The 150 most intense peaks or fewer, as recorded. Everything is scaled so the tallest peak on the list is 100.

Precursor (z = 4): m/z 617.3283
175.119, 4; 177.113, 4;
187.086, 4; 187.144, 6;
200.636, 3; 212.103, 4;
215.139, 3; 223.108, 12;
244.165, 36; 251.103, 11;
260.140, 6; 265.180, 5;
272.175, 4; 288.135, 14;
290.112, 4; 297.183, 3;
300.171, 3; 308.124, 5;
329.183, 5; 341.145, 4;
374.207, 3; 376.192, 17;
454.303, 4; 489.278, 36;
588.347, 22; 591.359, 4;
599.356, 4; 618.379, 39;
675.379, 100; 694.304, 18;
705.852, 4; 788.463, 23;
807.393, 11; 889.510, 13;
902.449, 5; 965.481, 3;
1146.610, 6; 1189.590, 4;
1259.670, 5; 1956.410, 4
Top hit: YSGLASDLLTWIEQTISVLNSR
Estimated confidence: 99%
Chemical formula: C110H176N28O36 | Error: +1.6 ppm | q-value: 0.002 | From protein: Spectrin beta chain, erythrocytic (Sptb, P15508) | Location: 307-328 | Taxon: Mus musculus | Precursor neutral mass: 2465.284 Da
Assigned peaks: 675.379 y_6 | 489.278 y_4 | 788.463 y_7 | 588.347 y_5 | 694.304 b_7 | 376.192 y_3 | 288.135 int TW | 889.510 y_8 | 223.108 a_2 | 251.103 b_2 | 807.393 b_8 | 187.144 int LT-28 | 260.140 int TW-28 | 1146.610 y_10 | 308.124 b_3 | 329.183 int SGLA | 175.119 y_1 | 272.175 int WI-28 | 290.112 b_3-18 | 1189.590 b_11-18 | 215.139 int LT | 300.171 int WI

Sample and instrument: The sample was obtained from Mus musculus. Sample details: material: brain. The proteins underwent trypsin digestion. The instrument was Q Exactive.